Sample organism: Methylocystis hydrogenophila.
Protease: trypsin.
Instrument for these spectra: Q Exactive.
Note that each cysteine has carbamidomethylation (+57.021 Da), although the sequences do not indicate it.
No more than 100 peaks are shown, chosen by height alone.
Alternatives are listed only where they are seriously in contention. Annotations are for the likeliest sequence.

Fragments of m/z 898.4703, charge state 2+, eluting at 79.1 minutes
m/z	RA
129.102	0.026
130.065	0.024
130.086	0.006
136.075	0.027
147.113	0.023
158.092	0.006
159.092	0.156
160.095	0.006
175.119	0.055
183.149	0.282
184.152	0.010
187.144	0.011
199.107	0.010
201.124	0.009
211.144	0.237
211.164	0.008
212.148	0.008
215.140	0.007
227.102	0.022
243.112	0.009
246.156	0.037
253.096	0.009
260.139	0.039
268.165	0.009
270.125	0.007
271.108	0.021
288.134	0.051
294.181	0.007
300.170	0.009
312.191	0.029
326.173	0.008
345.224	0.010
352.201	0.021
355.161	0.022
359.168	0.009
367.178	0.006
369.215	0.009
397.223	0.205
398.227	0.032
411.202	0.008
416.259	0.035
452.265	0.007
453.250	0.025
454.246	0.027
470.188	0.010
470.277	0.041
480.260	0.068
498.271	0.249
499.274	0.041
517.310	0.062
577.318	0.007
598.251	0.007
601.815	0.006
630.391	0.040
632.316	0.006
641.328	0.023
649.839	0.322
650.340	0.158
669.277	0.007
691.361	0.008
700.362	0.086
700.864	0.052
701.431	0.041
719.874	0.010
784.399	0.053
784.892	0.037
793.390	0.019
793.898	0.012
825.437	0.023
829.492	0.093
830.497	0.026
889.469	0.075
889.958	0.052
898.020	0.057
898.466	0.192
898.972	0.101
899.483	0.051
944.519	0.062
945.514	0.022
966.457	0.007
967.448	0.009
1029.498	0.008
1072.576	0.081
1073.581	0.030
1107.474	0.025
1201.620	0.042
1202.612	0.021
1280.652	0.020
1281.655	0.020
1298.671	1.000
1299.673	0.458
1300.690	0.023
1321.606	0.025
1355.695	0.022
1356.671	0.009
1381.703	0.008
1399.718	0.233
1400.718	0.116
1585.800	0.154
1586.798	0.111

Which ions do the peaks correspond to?
y1 at 175.119; y2 at 246.156; y3 at 345.224; y4 at 416.259; y5 at 517.310; y6 at 630.391; y7 at 701.431; y8 at 829.492; y9 at 944.519; y10 at 1072.576; y11 at 1201.620; y12 at 1298.671; y12^2 at 649.839; y13 at 1399.718; y13^2 at 700.362; y14 at 1585.800; b2 at 211.144; b3 at 397.223; b4 at 498.271; b8 at 967.448; y1-17 at 158.092; y12-18 at 1280.652; y12-17^2 at 641.328; y13-18 at 1381.703; y13-18^2 at 691.361; y14-18^2 at 784.399; b4-18 at 480.260; b5-18 at 577.318; a2 at 183.149; a4 at 470.277; precursor-18^2 at 889.469; precursor-17^2 at 889.958; precursor^2 at 898.466; int. LT-28 at 187.144; int. TP at 199.107; int. LT at 215.140; int. PE at 227.102; int. WT-28 at 260.139; int. WT-18 at 270.125; int. WT at 288.134; int. IW at 300.170; int. PEQ at 355.161; int. PEQD at 470.188; int. PEQDQ at 598.251; W immonium at 159.092; W immonium iso1 at 160.095; a2 iso1 at 184.152; b2 iso1 at 212.148; b3 iso1 at 398.227; b4 iso1 at 499.274; y12^2 iso1 at 650.340; y13^2 iso1 at 700.864; y8 iso1 at 830.497; precursor^2 iso1 at 898.972; y9 iso1 at 945.514; y10 iso1 at 1073.581; y12-18 iso1 at 1281.655; y12 iso1 at 1299.673; y13 iso1 at 1400.718; y14 iso1 at 1586.798

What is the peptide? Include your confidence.
PIWTPEQDQALTAVAR - near certain, 99%